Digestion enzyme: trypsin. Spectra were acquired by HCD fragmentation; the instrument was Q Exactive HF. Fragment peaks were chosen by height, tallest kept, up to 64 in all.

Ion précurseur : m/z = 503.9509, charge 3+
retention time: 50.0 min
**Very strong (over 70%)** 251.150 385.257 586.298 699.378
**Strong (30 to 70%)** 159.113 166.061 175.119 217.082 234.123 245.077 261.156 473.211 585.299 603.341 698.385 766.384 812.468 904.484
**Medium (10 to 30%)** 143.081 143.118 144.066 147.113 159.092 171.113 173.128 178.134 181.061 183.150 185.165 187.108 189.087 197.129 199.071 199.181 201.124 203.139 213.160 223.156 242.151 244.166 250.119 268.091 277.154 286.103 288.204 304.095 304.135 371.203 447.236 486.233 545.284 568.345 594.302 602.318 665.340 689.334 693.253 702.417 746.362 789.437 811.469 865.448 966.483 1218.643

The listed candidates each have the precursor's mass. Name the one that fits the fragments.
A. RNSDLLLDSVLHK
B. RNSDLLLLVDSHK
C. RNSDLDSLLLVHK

B.

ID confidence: near certain, 99%
Peak identities:
y1	147.113
y3	371.203
b4	473.211
y4	486.233
y5	585.299
b5	586.298
y6	698.385
b6	699.378
y7	811.469
b7	812.468